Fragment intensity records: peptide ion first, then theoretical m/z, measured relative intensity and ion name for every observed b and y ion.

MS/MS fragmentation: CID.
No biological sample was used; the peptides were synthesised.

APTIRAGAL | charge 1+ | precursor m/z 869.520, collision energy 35
'270.145': 57 "b3"
'331.198': 17 "y4"
'383.229': 105 "b4"
'487.299': 198 "y5"
'539.330': 999 "b5"
'600.383': 362 "y6"
'610.367': 145 "b6"
'667.389': 139 "b7"
'701.430': 367 "y7"
'738.426': 767 "b8"
'798.483': 80 "y8"

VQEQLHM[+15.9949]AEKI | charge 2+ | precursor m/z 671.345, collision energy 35
'228.134': 183 "b2"
'260.197': 227 "y2"
'304.160': 13 "y5 2+"
'357.177': 134 "b3"
'368.193': 46 "b6 2+"
'389.239': 130 "y3"
'429.231': 24 "y7 2+"
'460.277': 174 "y4"
'477.229': 39 "b8 2+"
'485.235': 155 "b4"
'493.260': 55 "y8 2+"
'541.750': 112 "b9 2+"
'557.782': 268 "y9 2+"
'598.320': 275 "b5"
'605.798': 668 "b10 2+"
'607.312': 582 "y5"
'621.811': 262 "y10 2+"
'735.378': 263 "b6"
'744.371': 512 "y6"
'857.455': 236 "y7"
'882.414': 210 "b7"
'953.451': 258 "b8"
'985.514': 191 "y8"
'1082.494': 999 "b9"
'1114.556': 516 "y9"
'1210.589': 14 "b10"
'1242.615': 9 "y10"

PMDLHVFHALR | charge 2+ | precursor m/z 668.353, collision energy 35
'229.101': 65 "b2"
'288.203': 95 "y2"
'322.187': 41 "y5 2+"
'344.127': 319 "b3"
'347.173': 26 "b6 2+"
'359.240': 352 "y3"
'420.707': 62 "b7 2+"
'440.251': 244 "y7 2+"
'457.212': 237 "b4"
'489.237': 79 "b8 2+"
'496.299': 315 "y4"
'496.793': 411 "y8 2+"
'554.307': 614 "y9 2+"
'581.297': 513 "b10 2+"
'594.270': 589 "b5"
'619.827': 374 "y10 2+"
'643.367': 999 "y5"
'693.339': 378 "b6"
'742.436': 731 "y6"
'840.407': 179 "b7"
'879.495': 624 "y7"
'977.466': 225 "b8"
'992.579': 240 "y8"
'1048.503': 153 "b9"
'1107.606': 134 "y9"
'1161.587': 174 "b10"
'1238.646': 38 "y10"

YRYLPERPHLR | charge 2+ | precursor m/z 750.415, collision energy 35
'288.203': 19 "y2"
'320.172': 207 "b2"
'347.190': 6 "b5 2+"
'404.233': 4 "y6 2+"
'411.711': 13 "b6 2+"
'425.262': 18 "y3"
'483.235': 160 "b3"
'489.761': 117 "b7 2+"
'509.301': 23 "y8 2+"
'522.315': 799 "y4"
'538.288': 31 "b8 2+"
'590.833': 171 "y9 2+"
'596.319': 205 "b4"
'606.817': 314 "b9 2+"
'668.883': 181 "y10 2+"
'678.416': 752 "y5"
'693.372': 150 "b5"
'807.458': 12 "y6"
'822.414': 999 "b6"
'904.511': 168 "y7"
'978.516': 301 "b7"
'1017.595': 99 "y8"
'1075.568': 8 "b8"
'1180.659': 280 "y9"
'1212.627': 26 "b9"
'1325.711': 151 "b10"

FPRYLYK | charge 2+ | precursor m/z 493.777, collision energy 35
'147.113': 84 "y1"
'245.128': 14 "b2"
'310.176': 214 "y2"
'339.192': 16 "b5 2+"
'371.716': 22 "y5 2+"
'401.230': 60 "b3"
'420.242': 269 "y6 2+"
'420.724': 269 "b6 2+"
'423.260': 45 "y3"
'564.293': 54 "b4"
'586.324': 39 "y4"
'677.377': 511 "b5"
'742.425': 72 "y5"
'839.477': 111 "y6"
'840.440': 999 "b6"

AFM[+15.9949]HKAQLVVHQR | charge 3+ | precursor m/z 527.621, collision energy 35
'152.092': 2 "y2 2+"
'175.119': 69 "y1"
'219.113': 75 "b2"
'220.622': 123 "y3 2+"
'252.107': 47 "b4 2+"
'270.156': 108 "y4 2+"
'303.178': 147 "y2"
'316.155': 16 "b5 2+"
'319.690': 67 "y5 2+"
'351.673': 25 "b6 2+"
'366.148': 62 "b3"
'376.232': 65 "y6 2+"
'415.703': 55 "b7 2+"
'440.236': 619 "y3"
'440.262': 619 "y7 2+"
'472.245': 212 "b8 2+"
'475.780': 252 "y8 2+"
'503.207': 95 "b4"
'521.779': 318 "b9 2+"
'539.305': 999 "y4"
'571.313': 148 "b10 2+"
'608.357': 681 "y10 2+"
'631.302': 98 "b5"
'638.373': 403 "y5"
'639.842': 236 "b11 2+"
'681.875': 397 "y11 2+"
'702.339': 45 "b6"
'703.872': 59 "b12 2+"
'751.457': 152 "y6"
'755.409': 35 "y12 2+"
'830.398': 70 "b7"
'879.516': 80 "y7"
'943.482': 41 "b8"
'950.553': 60 "y8"
'1042.550': 25 "b9"
'1078.648': 10 "y9"
'1141.619': 17 "b10"
'1278.678': 1 "b11"

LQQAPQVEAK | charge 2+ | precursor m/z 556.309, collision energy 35
'218.150': 38 "y2"
'242.150': 404 "b2"
'287.663': 1 "y5 2+"
'336.190': 21 "y6 2+"
'347.193': 56 "y3"
'370.208': 165 "b3"
'371.708': 26 "y7 2+"
'435.738': 39 "y8 2+"
'441.246': 218 "b4"
'446.261': 30 "y4"
'499.767': 93 "y9 2+"
'574.320': 10 "y5"
'666.357': 15 "b6"
'671.372': 576 "y6"
'742.409': 451 "y7"
'765.425': 53 "b7"
'870.468': 999 "y8"
'894.468': 62 "b8"
'965.505': 40 "b9"
'998.527': 2 "y9"